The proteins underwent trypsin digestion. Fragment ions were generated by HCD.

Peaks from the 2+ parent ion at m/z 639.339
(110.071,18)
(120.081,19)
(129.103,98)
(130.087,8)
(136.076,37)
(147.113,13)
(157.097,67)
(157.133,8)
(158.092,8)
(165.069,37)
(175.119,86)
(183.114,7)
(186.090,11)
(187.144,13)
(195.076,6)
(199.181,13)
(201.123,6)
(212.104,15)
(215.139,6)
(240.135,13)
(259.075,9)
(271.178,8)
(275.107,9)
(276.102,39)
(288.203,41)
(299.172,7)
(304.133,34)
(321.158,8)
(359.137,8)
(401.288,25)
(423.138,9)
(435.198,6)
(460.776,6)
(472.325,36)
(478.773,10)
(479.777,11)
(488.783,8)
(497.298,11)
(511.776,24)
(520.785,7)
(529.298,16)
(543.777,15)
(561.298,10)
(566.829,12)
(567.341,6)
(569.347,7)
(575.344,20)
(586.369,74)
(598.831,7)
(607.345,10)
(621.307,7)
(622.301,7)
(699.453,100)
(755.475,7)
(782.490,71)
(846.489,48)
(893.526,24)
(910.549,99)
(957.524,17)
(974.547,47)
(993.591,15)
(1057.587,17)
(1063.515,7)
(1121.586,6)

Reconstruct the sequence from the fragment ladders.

Precursor neutral mass is 1276.663 Da (m/z 639.339, charge state 2+).

Series: y; read from: C-terminus; start: water plus a proton (19.018):
y1 175.119: +156.101 = R
y2 288.203: +113.084 = L/I
y3 401.288: +113.085 = L/I
y4 472.325: +71.037 = A
y5 586.369: +114.044 = N
y6 699.453: +113.084 = L/I
y7 846.489: +147.036 = M(+15.99)
y8 974.547: +128.058 = Q
y9 1121.586: +147.039 = M(+15.99)
Step from the final y ion to the whole peptide (MH+): 156.08 = possibly R, or G + V

b series (read from the N-terminus; start 1.007, a proton):
b ion 157.097: +156.090 = possibly R, or G + V
b ion 304.133: +147.036 = M(+15.99)

Sequence with mass gaps: {156.090}M(+15.99)QM(+15.99)LNALLR. Each L may be isoleucine.

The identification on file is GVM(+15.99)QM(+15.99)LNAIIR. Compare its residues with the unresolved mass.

GV accounts for the 156.090 gap (calc. 156.090).
The peptide's calculated mass is 1276.663 Da.

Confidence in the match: 99%
Matched peaks:
699.453	y6
910.549	y8-CH4SO
129.103	a2
175.119	y1
586.369	y5
782.490	y7-CH4SO
157.097	b2
846.489	y7
974.547	y8
288.203	y2
276.102	int. M(+15.99)Q
472.325	y4
304.133	b3
401.288	y3
1057.587	y9-CH4SO
957.524	y8-NH3
529.298	y9-CH4SO²⁺
240.135	b3-CH4SO
607.345	precursor-CH4SO²⁺
561.298	y9²⁺
423.138	int. M(+15.99)QM(+15.99)
158.092	y1-NH3
271.178	y2-NH3
569.347	y5-NH3
299.172	int. LNA
1121.586	y9